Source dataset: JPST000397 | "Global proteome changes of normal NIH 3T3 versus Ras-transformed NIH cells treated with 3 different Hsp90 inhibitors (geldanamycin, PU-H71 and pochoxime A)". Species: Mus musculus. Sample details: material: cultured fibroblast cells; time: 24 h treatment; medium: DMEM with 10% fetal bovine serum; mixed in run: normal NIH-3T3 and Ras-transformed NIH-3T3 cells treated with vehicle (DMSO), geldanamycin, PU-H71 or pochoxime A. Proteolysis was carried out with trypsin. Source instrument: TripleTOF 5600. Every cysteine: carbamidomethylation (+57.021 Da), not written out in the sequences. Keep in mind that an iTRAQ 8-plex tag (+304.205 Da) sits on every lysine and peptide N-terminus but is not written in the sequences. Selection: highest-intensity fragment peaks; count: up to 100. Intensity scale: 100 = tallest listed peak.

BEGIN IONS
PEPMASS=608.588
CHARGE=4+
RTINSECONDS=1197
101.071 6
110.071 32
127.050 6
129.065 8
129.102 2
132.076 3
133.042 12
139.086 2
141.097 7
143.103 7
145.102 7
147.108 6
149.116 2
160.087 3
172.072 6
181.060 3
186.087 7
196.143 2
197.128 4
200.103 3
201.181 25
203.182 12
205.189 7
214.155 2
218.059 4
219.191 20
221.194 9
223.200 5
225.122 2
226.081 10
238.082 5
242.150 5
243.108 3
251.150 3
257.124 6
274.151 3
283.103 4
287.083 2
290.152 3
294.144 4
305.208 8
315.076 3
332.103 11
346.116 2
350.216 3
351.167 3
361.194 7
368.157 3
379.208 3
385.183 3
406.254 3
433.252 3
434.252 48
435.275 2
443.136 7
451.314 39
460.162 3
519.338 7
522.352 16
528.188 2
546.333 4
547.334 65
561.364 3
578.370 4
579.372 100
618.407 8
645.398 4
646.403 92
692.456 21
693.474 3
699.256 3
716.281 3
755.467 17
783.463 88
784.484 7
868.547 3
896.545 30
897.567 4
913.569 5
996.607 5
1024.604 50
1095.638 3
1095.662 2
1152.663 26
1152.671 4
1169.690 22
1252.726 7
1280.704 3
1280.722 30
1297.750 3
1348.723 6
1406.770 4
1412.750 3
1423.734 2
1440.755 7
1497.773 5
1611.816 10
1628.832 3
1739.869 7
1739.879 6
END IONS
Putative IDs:
* EIVHIQAGQCGNQIGAK: 0.60
* EIVHLQAGQCGNQIGAK: 0.35
These differ only by I and L, which have the same mass.
Fragment ions (best match): 101.07 imm(Q); 110.07 imm(H); 129.07 AG internal; 133.04 imm(C(cam)); 172.07 GN internal; 186.09 GQ internal; 200.10 QA internal; 214.16 IQ-CO internal; 218.06 CG internal; 242.15 IQ internal; 243.11 NQ internal; 251.15 HI internal; 257.12 QAG internal; 332.10 CGN internal; 346.12 GQC internal; 350.22 IVH internal; 379.21 HIQ internal; 385.18 QAGQ internal; 406.25 a_1; 434.25 b_1; 451.31 y_1; 460.16 QCGN internal; 519.34 a_2; 522.35 y_2; 547.33 b_2; 561.36 y_3-H2O; 579.37 y_3; 618.41 a_3; 646.40 b_3; 692.46 y_4; 755.47 a_4; 783.46 b_4; 868.55 a_5; 896.55 b_5; 996.61 a_6; 1024.60 b_6; 1095.64 b_7; 1152.67 b_8; 1252.73 a_9; 1280.72 b_9; 1412.75 a_10; 1423.73 b_10-NH3; 1440.76 b_10; 1497.77 b_11; 1611.82 b_12; 1739.88 b_13